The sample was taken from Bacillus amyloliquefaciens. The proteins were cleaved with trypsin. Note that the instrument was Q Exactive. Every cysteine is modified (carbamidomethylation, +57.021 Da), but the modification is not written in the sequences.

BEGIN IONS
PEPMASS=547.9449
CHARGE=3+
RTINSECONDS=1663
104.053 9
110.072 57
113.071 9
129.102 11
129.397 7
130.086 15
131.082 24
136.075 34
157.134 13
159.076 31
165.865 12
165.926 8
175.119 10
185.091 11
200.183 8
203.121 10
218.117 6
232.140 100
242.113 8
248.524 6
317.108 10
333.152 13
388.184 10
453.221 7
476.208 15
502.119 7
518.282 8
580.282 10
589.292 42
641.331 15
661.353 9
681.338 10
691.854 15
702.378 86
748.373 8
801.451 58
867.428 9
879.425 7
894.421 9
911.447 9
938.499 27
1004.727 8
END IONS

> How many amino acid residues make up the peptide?
16 residues long.

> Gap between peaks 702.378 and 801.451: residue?
Peak-to-peak difference 99.073; matches valine (V), residue mass 99.068.

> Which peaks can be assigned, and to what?
175.119  y1+ +R
232.140  y2+ +G
476.208  y4+ +ED
589.292  y5+ +I
702.378  y6+ +I
801.451  y7+ +V
938.499  y8+ +H
641.331  y12++
691.854  y13++ +T
159.076  b2+ +AS
242.113  b3-H2O+
131.082  a2+
110.072  immonium H

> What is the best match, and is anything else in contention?
1) ASTTGASQHVIIEDGR (99%)

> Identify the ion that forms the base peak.
Peak m/z 232.140 -> y2+: the last 2 residues (GR), charge 1+.